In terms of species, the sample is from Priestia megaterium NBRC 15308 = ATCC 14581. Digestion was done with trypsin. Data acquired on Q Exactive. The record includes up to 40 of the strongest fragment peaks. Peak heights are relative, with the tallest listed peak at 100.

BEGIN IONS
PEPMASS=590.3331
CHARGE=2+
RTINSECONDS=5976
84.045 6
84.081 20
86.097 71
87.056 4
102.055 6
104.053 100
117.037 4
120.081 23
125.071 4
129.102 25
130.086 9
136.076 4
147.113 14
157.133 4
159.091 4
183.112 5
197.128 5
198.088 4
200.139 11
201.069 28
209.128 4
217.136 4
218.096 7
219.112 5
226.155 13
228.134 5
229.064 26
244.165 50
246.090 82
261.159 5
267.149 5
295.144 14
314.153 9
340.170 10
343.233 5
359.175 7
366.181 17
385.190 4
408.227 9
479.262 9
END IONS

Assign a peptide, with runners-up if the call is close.
1. MNIAFFLVPK, probability 99%

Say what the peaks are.
147.11 is y1; 244.17 is y2; 343.23 is y3; 246.09 is b2; 359.18 is b3; 129.10 is y1-H2O; 130.09 is y1-NH3; 226.16 is y2-H2O; 229.06 is b2-NH3; 218.10 is a2; 197.13 is internal VP; 200.14 is internal NI-CO; 219.11 is internal AF; 228.13 is internal NI; 261.16 is internal FL; 267.15 is internal FF-CO; 295.14 is internal FF; 366.18 is internal AFF; 408.23 is internal FFL; 479.26 is internal IAFF; 84.08 is imm K-NH3; 86.10 is imm L/I; 87.06 is imm N; 104.05 is imm M; 120.08 is imm F

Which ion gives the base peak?
m/z 104.053 is labelled imm M, which refers to the immonium ion of methionine.